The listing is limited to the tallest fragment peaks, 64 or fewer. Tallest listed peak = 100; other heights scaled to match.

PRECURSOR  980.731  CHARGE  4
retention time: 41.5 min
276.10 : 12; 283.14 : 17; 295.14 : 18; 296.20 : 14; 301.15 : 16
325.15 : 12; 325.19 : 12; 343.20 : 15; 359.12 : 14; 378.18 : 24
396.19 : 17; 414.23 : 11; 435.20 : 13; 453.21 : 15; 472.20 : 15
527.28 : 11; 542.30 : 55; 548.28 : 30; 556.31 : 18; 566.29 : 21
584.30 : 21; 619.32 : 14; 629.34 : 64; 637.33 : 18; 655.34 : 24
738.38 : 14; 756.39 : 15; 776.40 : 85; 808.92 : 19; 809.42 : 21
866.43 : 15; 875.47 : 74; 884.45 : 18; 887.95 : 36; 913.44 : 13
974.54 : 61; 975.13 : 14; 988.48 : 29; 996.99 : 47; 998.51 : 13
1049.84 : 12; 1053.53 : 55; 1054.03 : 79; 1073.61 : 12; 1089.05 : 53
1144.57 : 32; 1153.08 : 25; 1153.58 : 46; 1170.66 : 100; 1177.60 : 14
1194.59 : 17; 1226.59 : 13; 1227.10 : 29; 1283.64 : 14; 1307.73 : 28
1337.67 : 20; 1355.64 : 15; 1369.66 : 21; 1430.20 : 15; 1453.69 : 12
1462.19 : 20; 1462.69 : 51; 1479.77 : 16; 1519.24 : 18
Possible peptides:
* AGPSTGLATQIGEGDLM(+15.99)QAIW(+31.99)GTHGDHPVVVFSPGNVR [0.90]
Modified residues: oxidation on M17 and dioxidation on W21; Calculated mass: 3918.8959 Da; Intensity explained: 86%; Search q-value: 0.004; From protein: OorA subunit of 2-oxoglutarate:acceptor oxidoreductase (COPRO5265_1079, B5Y9E3); Protein positions: 106-143; Protein's organism: Coprothermobacter proteolyticus; Neutral mass: 3918.895 Da
Labelled peaks: {"internal M(+15.99)Q": 276.10, "internal ATQ-H2O": 283.14, "b4-H2O": 295.14, "internal PVV": 296.20, "internal ATQ": 301.15, "internal TQI-H2O": 325.19, "internal TQI": 343.20, "internal GEGD": 359.12, "b5-H2O": 396.19, "internal LATQ": 414.23, "b6-H2O": 453.21, "internal PSTGLA": 527.28, "y5": 542.30, "a7": 556.31, "b7-H2O": 566.29, "b7": 584.30, "y6": 629.34, "b8-H2O": 637.33, "b8": 655.34, "b9-H2O": 738.38, "b9": 756.39, "y7": 776.40, "y15++": 808.92, "y15++ M+1": 809.42, "b10-H2O": 866.43, "y8": 875.47, "b10": 884.45, "y17++": 887.95, "y9": 974.54, "y27+++": 975.13, "y18-NH3++": 988.48, "y18++": 996.99, "y19++": 1053.53, "y19++ M+1": 1054.03, "y10": 1073.61, "y20++": 1089.05, "y21-NH3++": 1144.57, "y21++": 1153.08, "y21++ M+1": 1153.58, "y11": 1170.66, "y22-CH4SO++": 1194.59, "y22++": 1226.59, "y22++ M+1": 1227.10, "y12": 1307.73, "b15": 1355.64, "y27-CH4SO++": 1430.20, "y27-NH3++": 1453.69, "y27++": 1462.19, "y27++ M+1": 1462.69, "y14": 1479.77}

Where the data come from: The protease used was trypsin. MS instrument: Q Exactive | fragmentation: HCD.